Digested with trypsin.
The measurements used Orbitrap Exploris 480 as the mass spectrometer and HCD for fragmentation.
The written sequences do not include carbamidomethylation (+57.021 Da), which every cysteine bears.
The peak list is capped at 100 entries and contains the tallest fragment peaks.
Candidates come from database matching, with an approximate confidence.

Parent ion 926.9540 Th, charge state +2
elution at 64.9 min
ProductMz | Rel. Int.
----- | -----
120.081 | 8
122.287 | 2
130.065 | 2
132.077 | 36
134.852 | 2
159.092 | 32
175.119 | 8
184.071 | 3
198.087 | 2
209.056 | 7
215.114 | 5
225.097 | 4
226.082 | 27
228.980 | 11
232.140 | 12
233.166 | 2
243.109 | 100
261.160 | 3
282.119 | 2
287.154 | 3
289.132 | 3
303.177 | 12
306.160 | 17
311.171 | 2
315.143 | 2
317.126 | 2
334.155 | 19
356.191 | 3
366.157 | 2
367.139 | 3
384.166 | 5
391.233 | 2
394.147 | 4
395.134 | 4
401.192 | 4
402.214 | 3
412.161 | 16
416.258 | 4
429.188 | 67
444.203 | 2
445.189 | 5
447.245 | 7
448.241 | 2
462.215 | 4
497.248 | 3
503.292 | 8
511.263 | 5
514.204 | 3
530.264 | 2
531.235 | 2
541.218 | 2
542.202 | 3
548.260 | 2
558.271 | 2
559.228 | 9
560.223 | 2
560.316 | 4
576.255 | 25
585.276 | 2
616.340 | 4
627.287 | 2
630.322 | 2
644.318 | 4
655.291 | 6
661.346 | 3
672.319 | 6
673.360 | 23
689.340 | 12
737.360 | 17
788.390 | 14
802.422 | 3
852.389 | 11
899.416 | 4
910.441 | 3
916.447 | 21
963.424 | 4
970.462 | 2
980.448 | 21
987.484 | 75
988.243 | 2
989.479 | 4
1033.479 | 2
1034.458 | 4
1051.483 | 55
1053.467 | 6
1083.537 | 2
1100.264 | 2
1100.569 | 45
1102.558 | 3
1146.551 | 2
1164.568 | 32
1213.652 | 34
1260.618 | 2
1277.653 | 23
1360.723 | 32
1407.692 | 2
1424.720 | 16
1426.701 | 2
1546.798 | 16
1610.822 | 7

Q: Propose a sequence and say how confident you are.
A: NQWFLIAQDSM[+15.9949]SLAGR
Conf.: 99%
Could also be: none found

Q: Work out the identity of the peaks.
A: imm(F) (120.081), imm(W) (159.092), y1 (175.119), a2 (215.114), b2-H2O (225.097), b2-NH3 (226.082), y2 (232.140), internal-FL-CO (233.166), b2 (243.109), internal-FL (261.160), y3 (303.177), internal-WF-CO (306.160), internal-QW (315.143), internal-WF (334.155), a3 (401.192), b3-NH3 (412.161), y4 (416.258), b3 (429.188), internal-QWF (462.215), y5 (503.292), a4 (548.260), b4-NH3 (559.228), b4 (576.255), y12-H2O^2 (630.322), a5 (661.346), b5-NH3 (672.319), y7-CH4SO (673.360), b5 (689.340), y7 (737.360), y8-CH4SO (788.390), b6 (802.422), y8 (852.389), y9-CH4SO (916.447), y9-NH3 (963.424), y9 (980.448), y10-CH4SO (987.484), y10-H2O (1033.479), y10-NH3 (1034.458), y10 (1051.483), y11-CH4SO (1100.569), y11-H2O (1146.551), y11 (1164.568), y12-CH4SO (1213.652), y12-NH3 (1260.618), y12 (1277.653), y13-CH4SO (1360.723), y13-NH3 (1407.692), y13 (1424.720), y14-CH4SO (1546.798)

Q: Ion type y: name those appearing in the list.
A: y1, y2, y3, y4, y5, y7, y8, y9, y10, y11, y12 and y13.

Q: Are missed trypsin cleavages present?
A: No, none.

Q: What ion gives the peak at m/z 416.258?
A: m/z 416.258 is identified as y4, representing the last 4 residues (LAGR), charge 1+.